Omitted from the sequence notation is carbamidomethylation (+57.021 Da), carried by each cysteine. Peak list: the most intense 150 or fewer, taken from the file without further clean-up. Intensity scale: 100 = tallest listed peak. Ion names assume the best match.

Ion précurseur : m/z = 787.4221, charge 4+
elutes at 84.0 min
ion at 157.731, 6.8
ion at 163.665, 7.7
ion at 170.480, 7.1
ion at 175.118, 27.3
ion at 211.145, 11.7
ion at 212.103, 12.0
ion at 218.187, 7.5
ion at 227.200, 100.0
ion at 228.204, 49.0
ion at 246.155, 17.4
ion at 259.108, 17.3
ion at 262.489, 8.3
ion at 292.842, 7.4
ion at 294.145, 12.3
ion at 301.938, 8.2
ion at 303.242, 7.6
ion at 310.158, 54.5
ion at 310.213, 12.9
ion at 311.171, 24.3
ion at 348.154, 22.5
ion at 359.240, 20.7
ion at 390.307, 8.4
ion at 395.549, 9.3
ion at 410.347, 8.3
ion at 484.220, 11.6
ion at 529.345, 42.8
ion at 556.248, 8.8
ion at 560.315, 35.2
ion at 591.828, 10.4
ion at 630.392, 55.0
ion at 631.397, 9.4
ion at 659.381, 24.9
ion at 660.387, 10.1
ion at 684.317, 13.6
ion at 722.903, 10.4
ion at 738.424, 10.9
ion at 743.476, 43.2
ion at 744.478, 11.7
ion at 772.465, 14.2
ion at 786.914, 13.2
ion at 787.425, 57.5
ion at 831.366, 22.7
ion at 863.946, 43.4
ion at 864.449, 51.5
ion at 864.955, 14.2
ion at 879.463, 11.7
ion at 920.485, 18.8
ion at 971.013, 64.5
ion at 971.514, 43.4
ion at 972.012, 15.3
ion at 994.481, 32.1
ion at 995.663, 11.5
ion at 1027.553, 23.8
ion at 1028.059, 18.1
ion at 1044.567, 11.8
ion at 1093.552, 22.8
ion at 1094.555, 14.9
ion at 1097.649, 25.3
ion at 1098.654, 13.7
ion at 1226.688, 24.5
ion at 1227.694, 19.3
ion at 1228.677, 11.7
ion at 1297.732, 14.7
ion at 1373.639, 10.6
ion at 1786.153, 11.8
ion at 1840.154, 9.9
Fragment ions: 175.118: y1+, 212.103: b2+, 294.145: b3-NH3+, 311.171: b3+, 560.315: y5+, 659.381: y6+, 660.387: y6+ isotope, 772.465: y7+, 863.946: y14++, 864.449: y14++ isotope, 864.955: y14++ 2nd isotope, 879.463: b9+, 920.485: y15++, 971.013: y16++, 971.514: y16++ isotope, 972.012: y16++ 2nd isotope, 994.481: b10+, 1027.553: y17++, 1028.059: y17++ isotope, 1093.552: b11+, 1094.555: b11+ isotope
Sequence: NPVPGTVVDDVITLPERYDFFLVSQAVR (0.90)
PTMs: none
Calculated monoisotopic mass: 3145.6448 Da
Share of listed intensity explained: 38%
Order not shown by the fragments: N1-P2, P4-D9, P15-F21, S24-V27

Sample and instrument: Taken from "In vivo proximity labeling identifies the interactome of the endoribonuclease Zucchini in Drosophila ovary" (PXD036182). The sample comes from Drosophila melanogaster. Sample details: material: ovary; extract: streptavidin-enriched biotinylated peptides. Proteolysis was carried out with trypsin. Setup: Orbitrap Eclipse, HCD.